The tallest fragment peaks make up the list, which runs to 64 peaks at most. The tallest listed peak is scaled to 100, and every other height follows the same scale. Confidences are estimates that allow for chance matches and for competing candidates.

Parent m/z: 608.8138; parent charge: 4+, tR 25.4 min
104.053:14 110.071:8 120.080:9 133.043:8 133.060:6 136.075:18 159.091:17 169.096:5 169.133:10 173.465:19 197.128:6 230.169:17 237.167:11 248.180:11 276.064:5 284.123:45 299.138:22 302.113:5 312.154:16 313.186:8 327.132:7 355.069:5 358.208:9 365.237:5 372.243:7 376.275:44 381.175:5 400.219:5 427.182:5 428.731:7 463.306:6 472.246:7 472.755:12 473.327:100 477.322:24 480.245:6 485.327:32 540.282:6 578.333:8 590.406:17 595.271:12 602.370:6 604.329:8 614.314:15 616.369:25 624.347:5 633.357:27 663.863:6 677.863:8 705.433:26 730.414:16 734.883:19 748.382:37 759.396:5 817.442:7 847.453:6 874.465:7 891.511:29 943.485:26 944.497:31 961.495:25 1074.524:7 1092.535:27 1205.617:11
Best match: [+229.1629]-AAIMNSGSMIPADPVDC[+57.0215]PK[+229.1629] (prob. 99%)
Chemical formula: C98[13C]8H176N24[15N]2O32S3 | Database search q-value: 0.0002 | Source protein: Carboxylic ester hydrolase (CTHT_0020750, G0S3E7) | Position in protein: 266-284 | Observed mass: 2431.226 Da | Order not fixed by the main ion series: A1-A2, P11-D13
Explained peaks:
m/z 473.327: y2
m/z 284.123: int. PAD
m/z 376.275: y1
m/z 748.382: y4
m/z 485.327: b3
m/z 944.497: y6
m/z 633.357: y3
m/z 1092.535: b9
m/z 943.485: b8-H2O
m/z 961.495: b8
m/z 616.369: b4
m/z 230.169: intact tag
m/z 312.154: int. DPV
m/z 730.414: b5
m/z 614.314: y9^2
m/z 104.053: immonium M
m/z 595.271: int. PADPVD
m/z 472.755: y6^2
m/z 237.167: y2^2
m/z 1205.617: b10
m/z 169.133: int. PV-CO
m/z 133.043: immonium C(cam)
m/z 1074.524: b9-H2O
m/z 372.243: b2
m/z 817.442: b6
m/z 874.465: b7
m/z 480.245: int. PADPV
m/z 197.128: int. PV
m/z 847.453: y5
m/z 169.096: int. PA
m/z 276.064: int. DC[+57.0215]
m/z 427.182: int. DPVD
m/z 381.175: int. PADP

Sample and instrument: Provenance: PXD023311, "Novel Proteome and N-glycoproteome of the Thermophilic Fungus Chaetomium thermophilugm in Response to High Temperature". Material from Thermochaetoides thermophila was analysed. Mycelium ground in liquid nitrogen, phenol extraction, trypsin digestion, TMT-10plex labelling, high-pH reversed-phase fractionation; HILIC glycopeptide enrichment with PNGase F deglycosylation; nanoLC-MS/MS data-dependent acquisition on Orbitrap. Conditions of this sample: strain: CGMCC 3.17990; material: mycelium; medium: CCM medium; time: 3 days growth; temperature: 30, 50 and 55 °C mixed in one TMT set; fraction: 3. The digestion used trypsin. The instrument in this experiment was Q Exactive Plus; ions were fragmented by HCD.